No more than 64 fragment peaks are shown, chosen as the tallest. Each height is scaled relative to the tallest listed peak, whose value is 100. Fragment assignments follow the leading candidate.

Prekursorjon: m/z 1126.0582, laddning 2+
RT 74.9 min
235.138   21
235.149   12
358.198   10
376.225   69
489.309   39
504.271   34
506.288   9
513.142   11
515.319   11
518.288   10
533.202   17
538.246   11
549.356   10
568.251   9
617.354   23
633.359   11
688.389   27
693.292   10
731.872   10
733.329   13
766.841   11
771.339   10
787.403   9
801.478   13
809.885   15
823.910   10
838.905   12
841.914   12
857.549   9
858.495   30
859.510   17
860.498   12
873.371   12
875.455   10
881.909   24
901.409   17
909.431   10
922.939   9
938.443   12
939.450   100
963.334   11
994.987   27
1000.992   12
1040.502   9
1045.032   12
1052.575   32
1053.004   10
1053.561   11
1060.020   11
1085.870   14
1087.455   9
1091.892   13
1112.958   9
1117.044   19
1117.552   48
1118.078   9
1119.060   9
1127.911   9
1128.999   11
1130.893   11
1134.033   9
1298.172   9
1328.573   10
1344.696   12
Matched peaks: y4 at 504.27 | y5 +I at 617.35 | y6 +A at 688.39 | y7 +L at 801.48 | y8 +G at 858.50 | y10 +GH at 1052.58 | y15++ at 809.89 | y17++ +SG at 881.91 | y18++ +I at 938.44 | y19++ +L at 994.99 | b3 +YVL at 376.23 | b4 +I at 489.31 | b6 +SG at 633.36 | b20++ at 1053.00 | y3-NH3 at 358.20 | a2 at 235.15 | precursor-H2O++ at 1117.04 | precursor-NH3++ at 1117.55
Proposed sequence: YVLISGC(+57.02)DSGFGHGLAIELDK 99%
Molecular formula: C100H155N25O32S | Theoretical neutral mass: 2250.0991 Da | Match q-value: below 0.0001 | Stretches of unproven order: Y1-V2, S5-G6, C7-F11, G12-H13, E18-D20

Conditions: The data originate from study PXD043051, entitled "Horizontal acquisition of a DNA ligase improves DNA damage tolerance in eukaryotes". The sample under study is from Adineta vaga. Recorded for this sample: material: whole animal soluble protein extract. The digestion used trypsin. The instrument in this experiment was timsTOF Pro.